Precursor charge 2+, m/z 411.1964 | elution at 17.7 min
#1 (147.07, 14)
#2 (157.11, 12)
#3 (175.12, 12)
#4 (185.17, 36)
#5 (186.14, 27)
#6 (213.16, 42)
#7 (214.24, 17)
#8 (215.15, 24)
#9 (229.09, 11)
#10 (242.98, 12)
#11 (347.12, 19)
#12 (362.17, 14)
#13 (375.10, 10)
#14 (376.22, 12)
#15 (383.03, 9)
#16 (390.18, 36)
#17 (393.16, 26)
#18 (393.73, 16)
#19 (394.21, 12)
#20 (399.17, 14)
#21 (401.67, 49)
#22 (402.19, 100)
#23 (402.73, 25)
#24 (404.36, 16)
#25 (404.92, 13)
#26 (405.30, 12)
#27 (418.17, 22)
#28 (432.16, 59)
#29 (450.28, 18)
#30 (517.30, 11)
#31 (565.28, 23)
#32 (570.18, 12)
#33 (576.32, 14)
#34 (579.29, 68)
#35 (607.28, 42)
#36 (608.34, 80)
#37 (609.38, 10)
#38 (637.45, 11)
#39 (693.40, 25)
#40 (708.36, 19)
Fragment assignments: 402.19 [precursor-H2O²⁺] | 579.29 [y5] | 432.16 [y4] | 390.18 [b5] | 186.14 [b3] | 693.40 [y7] | 215.15 [a4] | 362.17 [a5] | 157.11 [y1-H2O] | 175.12 [y1] | 242.98 [b4] | 375.10 [y3]
Candidate sequences:
1) AGGGFGAER, probability 80%
2) AGGAFGGER, probability 15%
More than one peptide fits the precursor and some of the fragments.
Measured neutral mass: 820.378 Da

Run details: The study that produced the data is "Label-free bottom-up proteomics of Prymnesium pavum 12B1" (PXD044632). Sample organism: Prymnesium parvum. Protease: trypsin. Fragmentation by CID; spectra measured on Orbitrap Fusion. Expect fragment mass errors of up to 0.5 m/z.